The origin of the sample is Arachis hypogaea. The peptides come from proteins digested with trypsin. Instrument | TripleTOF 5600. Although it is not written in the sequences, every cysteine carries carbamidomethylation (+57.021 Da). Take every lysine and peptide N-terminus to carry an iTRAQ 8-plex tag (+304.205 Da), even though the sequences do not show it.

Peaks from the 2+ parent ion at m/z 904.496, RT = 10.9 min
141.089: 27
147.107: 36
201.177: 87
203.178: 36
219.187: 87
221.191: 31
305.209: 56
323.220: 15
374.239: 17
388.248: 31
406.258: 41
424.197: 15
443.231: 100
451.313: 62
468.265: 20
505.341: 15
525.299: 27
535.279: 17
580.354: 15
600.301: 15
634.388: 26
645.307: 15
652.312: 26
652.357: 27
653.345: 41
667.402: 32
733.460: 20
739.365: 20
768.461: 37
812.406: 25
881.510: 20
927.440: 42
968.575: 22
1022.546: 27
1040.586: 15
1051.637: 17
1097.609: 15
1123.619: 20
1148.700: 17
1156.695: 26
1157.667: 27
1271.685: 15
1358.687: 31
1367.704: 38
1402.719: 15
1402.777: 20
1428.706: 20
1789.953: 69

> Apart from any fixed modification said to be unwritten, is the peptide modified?
No.

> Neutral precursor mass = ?
1806.977 Da, found by subtracting 1.00728 from the m/z and multiplying the difference by 2.

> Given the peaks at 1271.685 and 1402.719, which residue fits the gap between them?
The gap is 131.034, which matches methionine (M), residue mass 131.040.

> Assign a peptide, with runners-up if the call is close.
1. TMDSTSLTSEK (99%)

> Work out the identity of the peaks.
{"406.258": "b1", "451.313": "y1", "580.354": "y2", "667.402": "y3", "739.365": "b4", "881.510": "y5", "927.440": "b6", "968.575": "y6", "1271.685": "y9", "1402.719": "y10"}

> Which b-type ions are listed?
b1, b4 and b6.

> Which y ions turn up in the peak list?
y1, y2, y3, y5, y6, y9 and y10.

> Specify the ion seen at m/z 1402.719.
The peak at m/z 1402.719 is the ion y10, which here means the last 10 residues (MDSTSLTSEK), charge 1+.